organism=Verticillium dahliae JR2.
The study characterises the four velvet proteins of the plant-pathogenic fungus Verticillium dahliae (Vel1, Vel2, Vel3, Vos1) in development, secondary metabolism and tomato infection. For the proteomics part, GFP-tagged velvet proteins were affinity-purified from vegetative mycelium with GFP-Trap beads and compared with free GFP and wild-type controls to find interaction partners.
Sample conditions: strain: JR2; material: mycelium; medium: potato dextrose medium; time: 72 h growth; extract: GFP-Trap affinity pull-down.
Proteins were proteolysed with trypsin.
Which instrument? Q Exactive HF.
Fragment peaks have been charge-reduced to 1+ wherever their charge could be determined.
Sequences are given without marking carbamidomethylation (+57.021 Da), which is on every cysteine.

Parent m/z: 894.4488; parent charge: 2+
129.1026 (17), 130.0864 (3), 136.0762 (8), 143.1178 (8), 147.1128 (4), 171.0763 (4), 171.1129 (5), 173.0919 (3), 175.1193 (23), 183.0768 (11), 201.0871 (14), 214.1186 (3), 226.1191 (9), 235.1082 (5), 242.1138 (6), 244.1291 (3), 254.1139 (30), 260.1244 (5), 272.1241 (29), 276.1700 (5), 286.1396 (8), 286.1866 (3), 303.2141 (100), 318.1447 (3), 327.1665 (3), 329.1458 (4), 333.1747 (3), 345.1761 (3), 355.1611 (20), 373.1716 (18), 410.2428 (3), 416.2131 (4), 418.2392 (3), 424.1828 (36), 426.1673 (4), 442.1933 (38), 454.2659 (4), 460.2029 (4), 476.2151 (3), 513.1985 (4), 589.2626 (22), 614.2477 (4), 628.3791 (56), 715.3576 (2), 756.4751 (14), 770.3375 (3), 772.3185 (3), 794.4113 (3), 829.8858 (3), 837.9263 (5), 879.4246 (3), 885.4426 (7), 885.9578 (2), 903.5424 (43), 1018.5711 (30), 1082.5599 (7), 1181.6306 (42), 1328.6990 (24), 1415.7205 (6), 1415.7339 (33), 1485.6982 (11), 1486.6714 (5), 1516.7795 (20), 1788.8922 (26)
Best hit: (ac)-ASATSFYDFKPLDKR
ID confidence: very high, 99%
Mods: acetylation on the N-terminus
Molecular formula: C82H122N20O25
Precursor error: -3.3 ppm
Backbone bonds with an ion: 13 of 14
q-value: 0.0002
Precursor neutral mass: 1786.883 Da
Order not fixed by the main ion series: P11-L12
Matched peaks: 303.2141: y2+, 628.3791: y5+, 903.5424: y7+, 1181.6306: y9+, 442.1933: b5-H2O+, 1415.7339: y11+, 1018.5711: y8+, 254.1139: b3-H2O+, 272.1241: b3+, 1328.6990: y10+, 175.1193: y1+, 589.2626: b6-H2O+, 355.1611: b4-H2O+, 1516.7795: y12+, 373.1716: b4+, 201.0871: b2+, 756.4751: y6+, 1485.6982: b13+, 183.0768: b2-H2O+, 136.0762: imm Y, 885.4426: precursor-H2O++, 242.1138: int. SAT-H2O, 260.1244: int. SAT, 276.1700: int. FK, 837.9263: y14++, 235.1082: int. SF, 426.1673: int. FYD, 454.2659: int. KPLD, 513.1985: int. SFYD, 460.2029: b5+, 418.2392: y3+, 173.0919: a2+, 794.4113: y13++, 770.3375: b7+, 244.1291: a3+, 345.1761: a4+, 286.1866: y2-NH3+